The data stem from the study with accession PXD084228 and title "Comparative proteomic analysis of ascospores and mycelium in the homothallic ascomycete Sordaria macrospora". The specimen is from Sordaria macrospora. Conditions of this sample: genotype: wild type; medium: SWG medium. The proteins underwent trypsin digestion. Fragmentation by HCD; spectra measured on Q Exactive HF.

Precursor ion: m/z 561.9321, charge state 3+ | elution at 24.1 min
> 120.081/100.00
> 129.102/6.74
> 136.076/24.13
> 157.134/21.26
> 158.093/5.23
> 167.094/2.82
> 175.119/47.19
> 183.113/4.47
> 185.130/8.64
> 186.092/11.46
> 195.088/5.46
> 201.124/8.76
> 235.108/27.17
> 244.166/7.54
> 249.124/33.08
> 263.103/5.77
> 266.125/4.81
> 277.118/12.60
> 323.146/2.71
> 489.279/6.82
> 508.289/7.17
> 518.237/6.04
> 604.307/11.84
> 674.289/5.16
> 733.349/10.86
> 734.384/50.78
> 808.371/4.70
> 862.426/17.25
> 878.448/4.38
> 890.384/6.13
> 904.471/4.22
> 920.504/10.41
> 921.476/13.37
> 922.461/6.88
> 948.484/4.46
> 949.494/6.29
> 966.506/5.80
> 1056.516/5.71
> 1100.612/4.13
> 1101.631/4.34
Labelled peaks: y1+ at 175.119; y4+ at 508.289; y6+ at 734.384; y7+ at 862.426; y9+ at 1056.516; b2+ at 277.118; y1-NH3+ at 158.093; a2+ at 249.124; internal-GH-CO at 167.094; internal-GH at 195.088; internal-HQ at 266.125; internal-GHQ at 323.146; imm. F at 120.081; imm. Y at 136.076
Interpretation: FESTYGHQPEFVSR, high
Calculated mass: 1682.7689 Da
Error: +3.3 ppm
Intensity explained: 59%
Bonds covered: 6 of 13
Protein match: Galactokinase (SMACR_03772, A0A8S8ZGU7)
Protein positions: 34-47
Precursor neutral mass: 1682.774 Da